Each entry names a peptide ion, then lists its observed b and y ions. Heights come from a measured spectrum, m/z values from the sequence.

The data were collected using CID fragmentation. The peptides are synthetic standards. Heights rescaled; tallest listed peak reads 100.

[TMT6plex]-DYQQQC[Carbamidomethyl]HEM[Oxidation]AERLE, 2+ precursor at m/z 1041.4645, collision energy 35
345.197;58 b1
417.246;34 y3
508.260;22 b2
546.288;8 y4
617.325;28 y5
636.319;36 b3
659.788;8 b8++
723.809;4 y11++
733.306;12 b9++
764.361;78 y6
768.824;8 b10++
833.345;12 b11++
869.370;34 y13++
892.436;58 b5
893.403;40 y7
911.396;64 b12++
967.938;100 b13++
1030.462;14 y8
1052.467;20 b6
1189.526;36 b7
1190.493;42 y9
1318.551;88 y10
1446.610;18 y11
1465.604;14 b9
1536.641;8 b10
1574.669;8 y12
1665.683;20 b11
1737.732;42 y13

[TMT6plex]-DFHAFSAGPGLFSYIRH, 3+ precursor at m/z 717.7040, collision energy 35
312.178;8 y2
315.166;27 b3++
345.197;10 b1
350.684;29 b4++
411.716;3 y6++
424.219;22 b5++
425.262;8 y3
467.735;20 b6++
468.259;3 y7++
492.266;15 b2
496.769;2 y8++
503.253;8 b7++
531.764;34 b8++
545.296;37 y9++
573.806;12 y10++
580.290;3 b9++
588.325;12 y4
609.325;58 y11++
629.324;17 b3
652.841;12 y12++
665.343;34 b11++
675.357;32 y5
700.362;31 b4
738.877;19 b12++
761.894;5 y14++
782.393;7 b13++
822.426;49 y6
830.423;3 y15++
847.430;14 b5
863.925;10 b14++
903.957;3 y16++
920.467;12 b15++
934.462;8 b6
935.510;17 y7
992.531;7 y8
998.518;100 b16++
1005.499;12 b7
1062.521;24 b8
1089.584;32 y9
1146.605;24 y10
1217.643;8 y11
1304.675;5 y12
1451.743;2 y13

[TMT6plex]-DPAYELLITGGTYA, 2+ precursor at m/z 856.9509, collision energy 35
468.209;7 y5
569.257;64 y6
676.350;7 b4
682.341;29 y7
795.425;21 y8
805.393;14 b5
918.477;21 b6
1031.561;36 b7
1144.645;100 b8
1245.693;36 b9

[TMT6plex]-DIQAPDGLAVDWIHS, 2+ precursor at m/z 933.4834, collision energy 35
345.197;10 b1
356.193;4 y3
458.281;11 b2
542.272;16 y4
556.772;3 y10++
586.340;25 b3
605.299;14 y11++
640.817;5 y12++
657.299;63 y5
704.846;5 y13++
754.430;9 b5
756.367;28 y6
761.388;8 y14++
827.405;15 y7
869.457;61 b6
880.962;100 b14++
926.478;3 b7
997.510;26 y9
1039.562;24 b8
1110.599;21 b9
1112.537;6 y10
1209.590;38 y11
1280.627;9 y12
1324.695;52 b11
1408.686;4 y13
1510.774;17 b12
1521.770;4 y14
1623.858;45 b13

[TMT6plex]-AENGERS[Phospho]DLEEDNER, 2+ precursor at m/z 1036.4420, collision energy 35
304.162;1 y2
418.204;16 y3
430.250;8 b2
510.217;6 y8++
527.232;1 b7++
533.231;9 y4
544.293;11 b3
601.314;5 b4
641.287;3 b9++
662.274;10 y5
705.809;4 b10++
730.357;21 b5
736.288;11 y11++
764.799;2 y12++
770.330;9 b11++
791.317;9 y6
821.821;12 y13++
884.865;3 b13++
886.458;26 b6
904.401;41 y7
949.386;12 b14++
1019.428;100 y8
1053.456;4 b7
1168.483;18 b8
1281.567;6 b9
1342.527;6 y10
1410.610;5 b10
1528.591;1 y12
1539.653;6 b11
1654.680;9 b12
1897.765;4 b14

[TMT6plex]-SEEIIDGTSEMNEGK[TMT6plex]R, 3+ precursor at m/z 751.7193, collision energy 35
295.203;16 y3++
317.202;3 b1
359.724;1 y4++
416.746;1 y5++
446.245;10 b2
482.266;22 y6++
546.787;3 y7++
575.287;25 b3
589.398;7 y3
590.303;7 y8++
669.338;100 y10++
688.371;25 b4
718.441;4 y4
726.851;12 y11++
783.393;13 y12++
801.456;15 b5
832.484;4 y5
839.935;19 y13++
904.456;16 y14++
916.482;78 b6
963.524;3 y6
968.978;7 y15++
973.504;4 b7
1040.019;18 b15++
1074.552;3 b8
1092.567;1 y7
1161.584;1 b9
1179.599;3 y8
1290.626;6 b10
1337.668;4 y10
1452.695;1 y11
1664.752;4 b13

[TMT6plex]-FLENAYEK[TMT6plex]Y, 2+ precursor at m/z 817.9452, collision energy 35
377.239;36 b1
490.323;24 b2
539.339;53 y2
619.365;49 b3
668.382;20 y3
727.408;100 b8++
733.408;27 b4
804.445;24 b5
831.445;29 y4
902.482;27 y5
967.509;20 b6
1016.525;53 y6
1096.551;36 b7
1145.568;38 y7
1258.652;40 y8

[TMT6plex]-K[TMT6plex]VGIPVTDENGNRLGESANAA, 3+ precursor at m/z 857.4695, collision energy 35
294.218;4 b1++
343.752;12 b2++
372.263;54 b3++
428.805;100 b4++
477.331;8 b5++
526.865;50 b6++
530.263;4 y11++
577.389;17 b7++
587.428;17 b1
619.268;4 y7
634.903;87 b8++
686.497;12 b2
699.424;42 b9++
709.319;4 y14++
732.352;8 y8
743.518;46 b3
756.445;29 b10++
784.956;17 b11++
841.978;4 b12++
856.602;8 b4
888.453;8 y9
920.028;46 b13++
976.570;46 b14++
1002.496;4 y10
1005.081;25 b15++
1052.723;12 b6
1059.518;17 y11
1069.602;75 b16++
1113.118;17 b17++
1148.637;75 b18++
1153.771;4 b7
1173.561;17 y12
1205.658;38 b19++
1268.798;12 b8
1302.603;25 y13
1417.630;8 y14
1518.678;12 y15
1714.799;21 y17

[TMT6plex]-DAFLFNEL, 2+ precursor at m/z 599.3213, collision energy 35
261.145;7 y2
375.187;26 y3
416.234;4 b2
522.256;30 y4
563.303;30 b3
635.340;15 y5
676.387;100 b4
823.455;96 b5
937.498;30 b6
1066.541;11 b7